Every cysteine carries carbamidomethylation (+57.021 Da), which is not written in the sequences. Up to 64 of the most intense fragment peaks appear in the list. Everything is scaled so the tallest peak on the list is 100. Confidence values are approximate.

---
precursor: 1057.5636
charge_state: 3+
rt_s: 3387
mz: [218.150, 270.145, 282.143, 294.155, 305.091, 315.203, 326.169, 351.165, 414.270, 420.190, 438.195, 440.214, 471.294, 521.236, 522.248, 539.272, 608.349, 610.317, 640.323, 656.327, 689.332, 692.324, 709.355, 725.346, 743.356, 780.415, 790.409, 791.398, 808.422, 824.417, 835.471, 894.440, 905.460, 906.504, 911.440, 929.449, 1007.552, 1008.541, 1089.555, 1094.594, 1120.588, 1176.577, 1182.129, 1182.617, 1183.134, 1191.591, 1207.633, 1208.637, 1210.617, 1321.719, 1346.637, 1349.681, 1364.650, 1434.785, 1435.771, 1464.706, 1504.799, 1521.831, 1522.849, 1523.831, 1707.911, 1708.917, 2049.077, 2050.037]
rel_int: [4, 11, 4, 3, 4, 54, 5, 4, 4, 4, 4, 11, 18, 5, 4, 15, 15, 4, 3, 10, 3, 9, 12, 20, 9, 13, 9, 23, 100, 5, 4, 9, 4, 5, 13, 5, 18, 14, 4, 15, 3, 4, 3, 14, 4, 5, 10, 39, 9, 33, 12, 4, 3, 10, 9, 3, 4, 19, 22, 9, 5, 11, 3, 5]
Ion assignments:
218.15 → y2 +AK
315.20 → y3 +P
414.27 → y4 +V
471.29 → y5 +G
608.35 → y6 +H
835.47 → y8 +NI
906.50 → y9 +A
1007.55 → y10 +T
1094.59 → y11 +S
1208.64 → y12 +N
1321.72 → y13 +I
1434.79 → y14 +I
1521.83 → y15 +S
1707.91 → y17 +SV
1182.13 → y24^2+
270.15 → b3 +APT
709.36 → b7
808.42 → b8 +V
905.46 → b9 +P
1089.56 → b11 +PS
1176.58 → b12 +S
1364.65 → b14 +ST
1191.59 → y12-NH3
1504.80 → y15-NH3
692.32 → b7-NH3
790.41 → b8-H2O
791.40 → b8-NH3
1346.64 → b14-H2O
282.14 → internal PPS
294.16 → internal HGV
326.17 → internal PDL
440.21 → internal PDLN
Best candidate: APTPDLNVPPSSSTVSVSIINSTANIHGVPAK
Certainty: firm, 99%
Also possible: none found
PTMs: none; Monoisotopic mass: 3169.6619 Da; Backbone bonds with an ion: 21 of 31; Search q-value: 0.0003; From protein: Metallo-beta-lactamase domain-containing protein (SMACR_07719, A0A8S8ZB48); Protein's organism: Sordaria macrospora

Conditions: Species of origin: Sordaria macrospora. Sample details: genotype: wild type; medium: SWG medium. The enzyme used for digestion was trypsin. Instrument used: Q Exactive HF. Fragmentation used: HCD.